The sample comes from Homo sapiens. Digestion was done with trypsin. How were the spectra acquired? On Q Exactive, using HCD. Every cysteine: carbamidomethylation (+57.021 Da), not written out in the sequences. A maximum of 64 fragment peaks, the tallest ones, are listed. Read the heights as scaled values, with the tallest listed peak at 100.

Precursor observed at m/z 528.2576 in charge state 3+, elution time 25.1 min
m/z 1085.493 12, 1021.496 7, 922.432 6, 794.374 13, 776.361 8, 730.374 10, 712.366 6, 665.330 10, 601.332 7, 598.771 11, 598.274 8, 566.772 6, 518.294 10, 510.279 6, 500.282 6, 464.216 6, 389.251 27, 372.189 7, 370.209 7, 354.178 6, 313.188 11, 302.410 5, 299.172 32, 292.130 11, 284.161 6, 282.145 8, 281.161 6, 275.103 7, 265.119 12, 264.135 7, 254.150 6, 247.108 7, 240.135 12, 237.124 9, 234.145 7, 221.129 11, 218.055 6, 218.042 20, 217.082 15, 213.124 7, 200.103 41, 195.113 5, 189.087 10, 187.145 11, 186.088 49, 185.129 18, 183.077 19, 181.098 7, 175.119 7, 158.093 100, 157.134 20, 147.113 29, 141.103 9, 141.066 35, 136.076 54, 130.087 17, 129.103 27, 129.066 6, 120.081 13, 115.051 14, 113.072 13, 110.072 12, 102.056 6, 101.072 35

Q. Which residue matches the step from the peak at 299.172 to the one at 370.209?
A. Observed difference: 71.037. Matching residue: alanine (A). Residue mass: 71.037.

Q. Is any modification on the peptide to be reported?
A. Yes. To be listed: oxidation on M9 and a diglycine remnant of ubiquitin on K11.

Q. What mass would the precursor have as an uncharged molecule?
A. 1581.751 Da; that is (m/z − 1.00728) times 3.

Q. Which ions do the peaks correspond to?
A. y1+ at 147.11, y2+ at 389.25, y3+ at 518.29, y4+ at 665.33, y5+ at 794.37, y6+ at 922.43, y7+ at 1085.49, b2+ at 186.09, b3+ at 299.17, b4+ at 370.21, y1-H2O+ at 129.10, y1-NH3+ at 130.09, y3-H2O+ at 500.28, y4-CH4SO+ at 601.33, y5-CH4SO+ at 730.37, y5-H2O+ at 776.36, y7-CH4SO+ at 1021.50, y8-H2O++ at 598.27, y8-NH3++ at 598.77, b3-H2O+ at 281.16, b3-NH3+ at 282.15, a2+ at 158.09, int. AL-CO at 157.13, int. AL at 185.13, int. AQ at 200.10, int. QY-CO at 264.14, int. QY at 292.13, int. LAQ at 313.19, int. EK(gg)-H2O at 354.18, int. EK(gg) at 372.19, Imm-Q at 101.07, Imm-E at 102.06, Imm-Y at 136.08

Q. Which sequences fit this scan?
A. NALAQYQEM(ox)EK(gg)K - near certain

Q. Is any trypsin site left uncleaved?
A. The peptide contains none.

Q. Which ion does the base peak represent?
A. It is a2+ at m/z 158.093: the first 2 residues (NA), charge 1+, minus CO.

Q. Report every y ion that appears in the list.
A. y1, y2, y3, y4, y5, y6 and y7.